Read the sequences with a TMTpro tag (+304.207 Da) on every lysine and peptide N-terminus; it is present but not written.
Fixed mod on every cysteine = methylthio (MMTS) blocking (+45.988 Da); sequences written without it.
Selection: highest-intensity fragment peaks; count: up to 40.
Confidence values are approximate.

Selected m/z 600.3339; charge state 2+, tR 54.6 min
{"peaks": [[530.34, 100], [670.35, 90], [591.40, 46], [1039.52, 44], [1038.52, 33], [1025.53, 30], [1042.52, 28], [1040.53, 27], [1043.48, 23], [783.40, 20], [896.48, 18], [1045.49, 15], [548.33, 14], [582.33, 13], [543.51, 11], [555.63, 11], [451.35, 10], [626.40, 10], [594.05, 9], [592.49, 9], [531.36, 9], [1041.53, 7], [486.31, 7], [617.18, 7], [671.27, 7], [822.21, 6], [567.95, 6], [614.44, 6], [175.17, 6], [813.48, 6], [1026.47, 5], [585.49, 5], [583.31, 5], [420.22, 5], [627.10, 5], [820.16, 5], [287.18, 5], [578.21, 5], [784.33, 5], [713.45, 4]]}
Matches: {"SYDILER": 0.95}
Calculated monoisotopic mass: 1198.6518 Da | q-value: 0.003 | Source protein: Reticulon-3 (RTN3, O95197) | Residues: 789-795 | Species: Homo sapiens | Precursor neutral mass: 1198.653 Da | Residues whose order the peaks leave open: S1-D3
Fragment annotation:
y(1) 175.17
y(4) 530.34
b(3) 670.35
b(4) 783.40
b(5) 896.48
b(6) 1025.53
y(2)-NH3 287.18
parent-H2O²⁺ 591.40
y(4) 13C 531.36
b(3) 13C 671.27
b(4) 13C 784.33
b(6) 13C 1026.47

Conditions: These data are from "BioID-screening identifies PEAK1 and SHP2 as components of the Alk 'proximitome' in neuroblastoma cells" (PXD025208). In terms of species, the sample is from Homo sapiens. Experimental condition: strain: neuroblastoma cell line expressing inducible ALK-BirA*; material: cells; extract: streptavidin pull-down of biotinylated proteins. enzyme=trypsin. Spectra were acquired by CID fragmentation; the instrument was Orbitrap Fusion Lumos. MS2 resolution: low (0.5 m/z tolerance).